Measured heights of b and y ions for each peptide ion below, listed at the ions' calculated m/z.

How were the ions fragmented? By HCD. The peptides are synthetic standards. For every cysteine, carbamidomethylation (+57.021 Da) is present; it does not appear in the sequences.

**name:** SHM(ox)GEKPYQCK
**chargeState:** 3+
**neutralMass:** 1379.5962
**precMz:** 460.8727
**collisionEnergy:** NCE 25
Mass	int %	assignment
147.113	5	y(1)+
225.098	75	b(2)+
307.143	10	y(2)+
348.163	80	y(5)++
372.134	10	b(3)+
412.210	5	y(6)++
435.202	10	y(3)+
505.242	30	y(8)++
558.198	30	b(5)+
578.760	100	y(9)++
598.265	15	y(4)+
686.293	10	b(6)+
695.318	60	y(5)+

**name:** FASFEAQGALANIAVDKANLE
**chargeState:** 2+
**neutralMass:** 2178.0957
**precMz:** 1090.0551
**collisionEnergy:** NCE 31
Mass	int %	assignment
148.060	9	y(1)+
219.113	47	b(2)+
261.145	17	y(2)+
306.145	52	b(3)+
375.187	6	y(3)+
446.225	6	y(4)+
453.213	5	b(4)+
574.320	48	y(5)+
582.256	27	b(5)+
653.293	25	b(6)+
689.346	97	y(6)+
781.352	23	b(7)+
788.415	52	y(7)+
838.373	13	b(8)+
859.452	100	y(8)+
909.410	25	b(9)+
937.486	6	y(18)++
972.536	23	y(9)+
1022.494	18	b(10)+
1086.579	39	y(10)+
1093.531	11	b(11)+
1157.616	57	y(11)+
1270.700	32	y(12)+
1320.658	9	b(13)+
1341.737	19	y(13)+
1398.759	62	y(14)+
1526.817	16	y(15)+
1597.854	22	y(16)+

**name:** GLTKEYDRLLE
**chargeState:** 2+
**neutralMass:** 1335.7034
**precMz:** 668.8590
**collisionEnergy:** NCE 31
Mass	int %	assignment
148.060	5	y(1)+
171.113	32	b(2)+
261.145	7	y(2)+
272.160	18	b(3)+
400.255	4	b(4)+
482.248	8	b(8)++
529.298	16	b(5)+
530.330	21	y(4)+
533.282	43	y(8)++
538.790	16	b(9)++
583.806	64	y(9)++
595.332	30	b(10)++
640.348	18	y(10)++
645.357	18	y(5)+
807.388	7	b(7)+
808.420	68	y(6)+
937.463	100	y(7)+
1065.557	34	y(8)+
1076.573	7	b(9)+
1166.605	21	y(9)+

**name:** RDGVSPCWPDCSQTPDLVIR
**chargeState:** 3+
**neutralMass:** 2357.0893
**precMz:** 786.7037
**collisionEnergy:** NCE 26
Mass	int %	assignment
175.119	9	y(1)+
288.203	11	y(2)+
356.721	18	y(6)++
386.674	2	b(7)++
387.271	9	y(3)+
407.245	5	y(7)++
428.225	13	b(4)+
479.714	13	b(8)++
500.355	8	y(4)+
515.257	53	b(5)+
528.240	6	b(9)++
594.806	6	y(10)++
615.382	2	y(5)+
665.769	6	b(11)++
700.846	97	y(12)++
712.435	88	y(6)+
772.341	72	b(7)+
793.885	25	y(13)++
813.483	42	y(7)+
823.838	23	b(14)++
922.427	20	y(15)++
941.541	16	y(8)+
958.420	100	b(8)+
965.943	4	y(16)++
1028.573	21	y(9)+
1035.954	2	b(18)++
1170.500	6	b(10)+
1188.604	10	y(10)+
1303.631	9	y(11)+
1400.684	42	y(12)+
1417.562	2	b(12)+

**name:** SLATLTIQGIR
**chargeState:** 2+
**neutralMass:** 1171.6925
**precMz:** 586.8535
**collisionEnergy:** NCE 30
Mass	int %	assignment
175.119	8	y(1)+
201.123	81	b(2)+
272.160	26	b(3)+
345.224	18	y(3)+
373.208	19	b(4)+
400.753	4	y(7)++
473.283	26	y(4)+
586.367	38	y(5)+
587.340	17	b(6)+
687.415	100	y(6)+
800.499	54	y(7)+
901.547	60	y(8)+
972.584	75	y(9)+

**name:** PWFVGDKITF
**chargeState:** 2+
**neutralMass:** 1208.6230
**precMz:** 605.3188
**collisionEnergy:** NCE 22
Mass	int %	assignment
166.086	12	y(1)+
267.134	38	y(2)+
284.139	88	b(2)+
431.208	38	b(3)+
522.779	50	b(9)++
530.276	25	b(4)+
680.361	50	y(6)+
779.430	38	y(7)+
926.498	100	y(8)+
943.504	38	b(8)+
1044.551	12	b(9)+

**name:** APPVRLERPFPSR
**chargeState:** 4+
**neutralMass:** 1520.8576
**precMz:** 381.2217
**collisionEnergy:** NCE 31
Mass	int %	assignment
169.097	3	b(2)+
175.119	3	y(1)+
359.204	4	y(3)+
380.217	2	y(6)++
419.579	2	y(10)+++
451.930	100	y(11)+++
484.281	26	y(12)+++
501.280	2	y(8)++
603.325	7	y(5)+